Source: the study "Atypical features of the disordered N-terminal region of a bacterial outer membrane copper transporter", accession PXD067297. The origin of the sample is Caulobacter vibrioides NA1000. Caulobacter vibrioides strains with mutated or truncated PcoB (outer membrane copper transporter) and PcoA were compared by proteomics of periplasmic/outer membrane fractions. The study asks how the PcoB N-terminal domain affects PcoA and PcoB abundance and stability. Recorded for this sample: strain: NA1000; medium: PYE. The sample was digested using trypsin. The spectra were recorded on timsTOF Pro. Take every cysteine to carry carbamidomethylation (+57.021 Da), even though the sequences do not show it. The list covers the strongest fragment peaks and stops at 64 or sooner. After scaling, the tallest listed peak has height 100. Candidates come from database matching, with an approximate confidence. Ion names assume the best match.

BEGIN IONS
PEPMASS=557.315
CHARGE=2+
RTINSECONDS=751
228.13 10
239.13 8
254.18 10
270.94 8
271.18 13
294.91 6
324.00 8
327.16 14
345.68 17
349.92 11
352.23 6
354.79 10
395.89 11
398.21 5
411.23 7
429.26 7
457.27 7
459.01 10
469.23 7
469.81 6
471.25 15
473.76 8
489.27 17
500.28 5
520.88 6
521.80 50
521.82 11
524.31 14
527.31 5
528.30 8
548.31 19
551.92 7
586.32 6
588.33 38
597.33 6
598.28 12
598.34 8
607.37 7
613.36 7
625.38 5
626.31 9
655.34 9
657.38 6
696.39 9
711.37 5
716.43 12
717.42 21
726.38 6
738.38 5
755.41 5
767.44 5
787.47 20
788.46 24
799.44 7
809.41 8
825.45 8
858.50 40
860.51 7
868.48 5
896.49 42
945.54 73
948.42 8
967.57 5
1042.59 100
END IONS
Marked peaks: 489.27 = y5, 588.33 = y6, 716.43 = y7, 787.47 = y8, 858.50 = y9, 945.54 = y10, 1042.59 = y11, 521.80 = y11++, 327.16 = b4, 398.21 = b5, 625.38 = b7, 825.45 = b9, 896.49 = b10, 271.18 = y3-H2O, 471.25 = y5-H2O, 228.13 = a3, 868.48 = a10, 548.31 = p-H2O++
Peptide call: APSAAKVEAAAK (almost certain)
Modified residues: none
Chemical formula: C48H84N14O16
Share of listed intensity explained: 56%
Specificity: one end was not made by the enzyme
Residues the ladder does not order: E8-A9, A11-K12